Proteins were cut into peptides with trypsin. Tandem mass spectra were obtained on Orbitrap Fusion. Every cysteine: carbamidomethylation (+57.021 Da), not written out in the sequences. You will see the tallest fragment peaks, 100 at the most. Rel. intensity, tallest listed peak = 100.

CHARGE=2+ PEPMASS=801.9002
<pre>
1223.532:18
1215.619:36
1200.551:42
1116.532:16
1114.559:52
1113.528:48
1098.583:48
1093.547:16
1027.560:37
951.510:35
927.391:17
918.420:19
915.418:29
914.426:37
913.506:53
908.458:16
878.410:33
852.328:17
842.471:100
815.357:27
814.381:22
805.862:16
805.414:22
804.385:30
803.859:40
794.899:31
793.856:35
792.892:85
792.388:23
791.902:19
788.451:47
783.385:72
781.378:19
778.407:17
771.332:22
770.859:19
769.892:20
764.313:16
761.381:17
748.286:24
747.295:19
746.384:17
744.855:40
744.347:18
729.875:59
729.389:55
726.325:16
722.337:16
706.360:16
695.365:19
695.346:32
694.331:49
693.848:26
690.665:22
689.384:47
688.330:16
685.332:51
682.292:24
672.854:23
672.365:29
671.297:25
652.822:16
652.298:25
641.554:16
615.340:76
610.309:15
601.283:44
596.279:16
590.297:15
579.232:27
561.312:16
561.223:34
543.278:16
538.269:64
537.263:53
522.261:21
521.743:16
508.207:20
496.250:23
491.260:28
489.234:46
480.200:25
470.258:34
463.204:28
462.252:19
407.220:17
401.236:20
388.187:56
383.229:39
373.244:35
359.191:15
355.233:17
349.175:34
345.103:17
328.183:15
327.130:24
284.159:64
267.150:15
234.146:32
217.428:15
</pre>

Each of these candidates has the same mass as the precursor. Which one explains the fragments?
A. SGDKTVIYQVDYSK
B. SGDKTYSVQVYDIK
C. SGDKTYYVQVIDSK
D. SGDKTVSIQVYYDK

Answer: C
In terms of matched b and y ions, the counts are 8 for A, 8 for B, 17 for C and 6 for D.

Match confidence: confident
Fragment matches:
y2: 234.146
y3: 349.175
b4: 388.187
y4: 462.252
b5: 489.234
b9(2+): 521.743
b6: 652.298
y11(2+): 672.365
b12(2+): 685.332
y6: 689.384
y12(2+): 729.875
y7: 788.451
prec-18(2+): 792.892
b7: 815.357
b8: 914.426
y8: 951.510
y9: 1114.559
y10: 1215.619